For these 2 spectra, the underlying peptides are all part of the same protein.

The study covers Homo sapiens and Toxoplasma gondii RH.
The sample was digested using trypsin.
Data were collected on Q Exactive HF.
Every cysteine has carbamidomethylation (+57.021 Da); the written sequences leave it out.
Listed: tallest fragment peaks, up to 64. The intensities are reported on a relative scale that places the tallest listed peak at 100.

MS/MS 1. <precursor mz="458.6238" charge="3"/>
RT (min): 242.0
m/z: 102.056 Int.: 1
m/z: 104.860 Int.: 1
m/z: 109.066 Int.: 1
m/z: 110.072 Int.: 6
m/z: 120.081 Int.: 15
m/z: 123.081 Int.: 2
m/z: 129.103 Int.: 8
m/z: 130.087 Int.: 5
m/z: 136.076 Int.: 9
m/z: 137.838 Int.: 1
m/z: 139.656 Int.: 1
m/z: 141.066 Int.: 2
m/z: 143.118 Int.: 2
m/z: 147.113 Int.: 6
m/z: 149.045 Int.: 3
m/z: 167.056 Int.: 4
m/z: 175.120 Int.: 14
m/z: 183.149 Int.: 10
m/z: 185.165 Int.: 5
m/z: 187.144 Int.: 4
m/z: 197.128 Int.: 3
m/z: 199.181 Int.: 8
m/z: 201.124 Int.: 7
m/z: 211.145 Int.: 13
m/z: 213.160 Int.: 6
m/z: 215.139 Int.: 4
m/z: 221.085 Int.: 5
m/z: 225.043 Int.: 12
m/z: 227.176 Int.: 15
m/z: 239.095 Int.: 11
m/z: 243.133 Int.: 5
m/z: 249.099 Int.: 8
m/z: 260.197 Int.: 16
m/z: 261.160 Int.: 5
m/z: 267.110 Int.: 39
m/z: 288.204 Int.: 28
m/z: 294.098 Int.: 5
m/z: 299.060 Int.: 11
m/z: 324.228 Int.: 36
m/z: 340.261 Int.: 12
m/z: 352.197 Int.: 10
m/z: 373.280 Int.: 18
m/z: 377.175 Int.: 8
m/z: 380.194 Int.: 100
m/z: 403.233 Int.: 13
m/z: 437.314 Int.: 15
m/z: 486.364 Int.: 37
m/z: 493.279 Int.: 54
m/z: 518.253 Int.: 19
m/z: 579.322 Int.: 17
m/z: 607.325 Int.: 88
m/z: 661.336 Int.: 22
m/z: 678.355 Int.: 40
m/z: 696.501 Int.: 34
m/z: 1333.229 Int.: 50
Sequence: (+42.01)-SHLLNAPIILLK
Match confidence: near certain, 99%
Explained peaks: 147.113 is y1 +K, 260.197 is y2 +L, 373.280 is y3 +L, 187.144 is y3++, 486.364 is y4 +I, 696.501 is y6 +PI, 267.110 is b2 +(+42.01)-SH, 380.194 is b3 +L, 493.279 is b4 +L, 607.325 is b5 +N, 678.355 is b6 +A, 129.103 is y1-H2O, 130.087 is y1-NH3, 249.099 is b2-H2O, 661.336 is b6-NH3, 102.056 is a1, 352.197 is a3, 579.322 is a5, 183.149 is int(PI-CO), 199.181 is int(LL-CO), 211.145 is int(PI), 227.176 is int(LL), 324.228 is int(PII), 340.261 is int(IIL), 437.314 is int(PIIL), 110.072 is imm H

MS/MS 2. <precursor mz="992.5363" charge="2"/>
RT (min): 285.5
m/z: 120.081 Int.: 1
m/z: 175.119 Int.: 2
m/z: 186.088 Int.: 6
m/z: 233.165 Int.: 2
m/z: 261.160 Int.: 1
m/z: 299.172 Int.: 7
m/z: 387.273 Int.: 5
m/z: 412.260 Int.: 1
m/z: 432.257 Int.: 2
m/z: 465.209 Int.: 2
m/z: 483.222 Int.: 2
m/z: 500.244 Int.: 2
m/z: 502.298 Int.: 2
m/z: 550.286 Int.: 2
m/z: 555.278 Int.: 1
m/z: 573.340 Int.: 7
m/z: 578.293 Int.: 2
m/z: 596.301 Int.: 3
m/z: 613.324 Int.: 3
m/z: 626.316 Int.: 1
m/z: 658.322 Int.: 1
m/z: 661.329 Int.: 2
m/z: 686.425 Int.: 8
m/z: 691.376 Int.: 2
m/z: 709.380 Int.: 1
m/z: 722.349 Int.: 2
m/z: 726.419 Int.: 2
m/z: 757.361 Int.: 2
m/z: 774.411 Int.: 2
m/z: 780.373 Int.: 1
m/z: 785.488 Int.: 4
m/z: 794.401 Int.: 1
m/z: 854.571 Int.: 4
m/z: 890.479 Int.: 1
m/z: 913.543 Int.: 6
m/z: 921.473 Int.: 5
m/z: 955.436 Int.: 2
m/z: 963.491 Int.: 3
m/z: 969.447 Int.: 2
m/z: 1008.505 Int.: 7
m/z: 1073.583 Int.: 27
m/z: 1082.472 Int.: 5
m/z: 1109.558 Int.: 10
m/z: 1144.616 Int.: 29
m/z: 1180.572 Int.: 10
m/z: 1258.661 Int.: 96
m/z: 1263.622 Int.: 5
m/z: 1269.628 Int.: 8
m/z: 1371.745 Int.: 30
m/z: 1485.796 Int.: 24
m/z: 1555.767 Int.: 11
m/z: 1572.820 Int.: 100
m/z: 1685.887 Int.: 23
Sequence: GQIISNINACQVIADIVR
Match confidence: near certain, 99%
Explained peaks: 175.119 is y1 +R, 387.273 is y3 +IV, 502.298 is y4 +D, 573.340 is y5 +A, 686.425 is y6 +I, 785.488 is y7 +V, 913.543 is y8 +Q, 1073.583 is y9 +C, 1144.616 is y10 +A, 1258.661 is y11 +N, 1371.745 is y12 +I, 1485.796 is y13 +N, 1572.820 is y14 +S, 1685.887 is y15 +I, 186.088 is b2 +GQ, 299.172 is b3 +I, 412.260 is b4 +I, 613.324 is b6 +SN, 726.419 is b7 +I, 1555.767 is y14-NH3, 596.301 is b6-NH3, 709.380 is b7-NH3

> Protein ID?
T-complex protein 1 subunit eta (BN1205_054440, A0A125YFZ4, Toxoplasma gondii).

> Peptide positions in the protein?
SHLLNAPIILLK (2-13), GQIISNINACQVIADIVR (23-40).

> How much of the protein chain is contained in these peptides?
They account for 30 of the protein's 546 residues (5%).